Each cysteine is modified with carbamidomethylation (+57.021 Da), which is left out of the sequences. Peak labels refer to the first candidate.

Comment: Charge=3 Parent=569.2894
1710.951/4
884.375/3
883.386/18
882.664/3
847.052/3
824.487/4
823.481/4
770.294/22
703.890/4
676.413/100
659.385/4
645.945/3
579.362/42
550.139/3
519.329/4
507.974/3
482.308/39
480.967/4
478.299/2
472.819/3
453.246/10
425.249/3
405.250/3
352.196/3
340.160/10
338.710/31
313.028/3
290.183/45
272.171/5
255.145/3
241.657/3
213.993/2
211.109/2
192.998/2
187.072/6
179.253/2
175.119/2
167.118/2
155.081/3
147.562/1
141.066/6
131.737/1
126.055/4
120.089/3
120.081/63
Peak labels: [(175.119, "y1 +R"), (272.171, "y2 +P"), (482.308, "y4 +PL"), (241.657, "y4++"), (579.362, "y5 +P"), (290.183, "y5++"), (676.413, "y6 +P"), (338.710, "y6++"), (823.481, "y7 +F"), (187.072, "b2 +AD"), (770.294, "b8"), (883.386, "b9 +L"), (255.145, "y2-NH3"), (659.385, "y6-NH3"), (155.081, "int PG"), (340.160, "int PGAN"), (405.250, "int PPPL"), (453.246, "int PGANL"), (120.081, "imm(F)"), (824.487, "y7 13C")]
Likeliest peptide: ADEDPGANLFPPPLPR
ID confidence: 99%
PTMs: none
Molecular formula: C77H116N20O24
Calculated monoisotopic mass: 1704.8471 Da
Precursor mass error: -0.4 ppm
Share of listed intensity explained: 85%
Bonds covered: 8 of 15
Source protein: Cilia- and flagella-associated protein 119 (CFAP119, A1A4V9)
Location: 58-73
Species: Homo sapiens
Observed mass: 1704.846 Da

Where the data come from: Sample organism: Homo sapiens. The digestion used trypsin. Fragmentation was done with HCD.